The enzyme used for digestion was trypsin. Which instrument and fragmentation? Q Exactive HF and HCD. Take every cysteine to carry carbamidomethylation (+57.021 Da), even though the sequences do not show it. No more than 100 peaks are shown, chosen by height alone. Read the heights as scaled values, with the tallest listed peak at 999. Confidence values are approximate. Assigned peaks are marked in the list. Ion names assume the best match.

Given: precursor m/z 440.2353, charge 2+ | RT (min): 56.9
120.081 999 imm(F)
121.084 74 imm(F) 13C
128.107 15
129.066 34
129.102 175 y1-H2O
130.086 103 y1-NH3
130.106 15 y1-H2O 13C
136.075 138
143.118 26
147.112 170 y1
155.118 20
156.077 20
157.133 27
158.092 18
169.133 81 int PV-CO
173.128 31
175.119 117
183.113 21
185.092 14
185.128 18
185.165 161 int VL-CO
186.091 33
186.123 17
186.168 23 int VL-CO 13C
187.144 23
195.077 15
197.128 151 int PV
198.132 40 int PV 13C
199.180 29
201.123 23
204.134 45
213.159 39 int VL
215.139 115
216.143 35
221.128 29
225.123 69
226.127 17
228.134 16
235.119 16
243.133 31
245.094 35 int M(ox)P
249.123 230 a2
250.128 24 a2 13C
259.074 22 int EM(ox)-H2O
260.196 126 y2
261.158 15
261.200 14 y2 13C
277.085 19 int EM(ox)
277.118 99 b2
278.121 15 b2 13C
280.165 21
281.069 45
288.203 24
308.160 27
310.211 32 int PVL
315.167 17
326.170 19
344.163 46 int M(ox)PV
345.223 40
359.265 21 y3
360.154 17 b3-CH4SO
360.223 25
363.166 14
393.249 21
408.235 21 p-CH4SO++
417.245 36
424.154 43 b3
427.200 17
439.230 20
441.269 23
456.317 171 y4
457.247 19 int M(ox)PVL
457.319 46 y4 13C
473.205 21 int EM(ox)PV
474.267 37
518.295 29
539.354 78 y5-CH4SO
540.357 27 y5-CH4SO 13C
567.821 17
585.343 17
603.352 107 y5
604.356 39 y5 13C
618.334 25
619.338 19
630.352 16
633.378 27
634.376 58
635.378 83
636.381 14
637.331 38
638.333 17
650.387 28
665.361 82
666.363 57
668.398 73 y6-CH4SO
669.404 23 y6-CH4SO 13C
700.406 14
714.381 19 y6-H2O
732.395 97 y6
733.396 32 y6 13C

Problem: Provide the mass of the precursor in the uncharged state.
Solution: Neutral mass = 2 × (m/z − 1.00728) = 878.456 Da.

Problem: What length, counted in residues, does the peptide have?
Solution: The peptide has 7 residues.

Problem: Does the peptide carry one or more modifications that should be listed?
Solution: Reportable modification: yes; oxidation on M3.

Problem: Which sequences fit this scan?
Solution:
#1 FEM(ox)PVLK (near certain)

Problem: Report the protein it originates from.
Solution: Ras association domain-containing protein 2 (RASSF2, P50749), residues 278 to 284.